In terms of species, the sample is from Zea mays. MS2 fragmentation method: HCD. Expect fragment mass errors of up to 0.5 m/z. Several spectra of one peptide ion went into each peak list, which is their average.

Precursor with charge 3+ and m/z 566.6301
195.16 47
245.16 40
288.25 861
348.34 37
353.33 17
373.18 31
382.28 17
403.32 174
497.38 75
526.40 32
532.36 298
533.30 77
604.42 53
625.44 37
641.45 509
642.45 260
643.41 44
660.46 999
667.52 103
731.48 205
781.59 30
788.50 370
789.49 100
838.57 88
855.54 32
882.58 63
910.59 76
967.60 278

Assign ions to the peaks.
288.25 [y2 +LR]; 403.32 [y3 +D]; 532.36 [y4 +E]; 660.46 [y6 +GA]; 731.48 [y7 +A]; 788.50 [y8 +G]; 497.38 [b4]; 667.52 [b6 +GL]; 910.59 [b8 +GW]; 967.60 [b9 +G]; 526.40 [a5]; 533.30 [y4 13C]; 789.49 [y8 13C]

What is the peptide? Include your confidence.
LFVHGLGWGAGAEDLR
Confidence: 0.99

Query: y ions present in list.
y2, y3, y4, y6, y7 and y8.

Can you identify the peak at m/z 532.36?
The signal at m/z 532.36 is annotated y4: the last 4 residues (EDLR), charge 1+.

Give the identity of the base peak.
The ion y6 accounts for m/z 660.46: the last 6 residues (GAEDLR), charge 1+.

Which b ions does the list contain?
b4, b6, b8 and b9.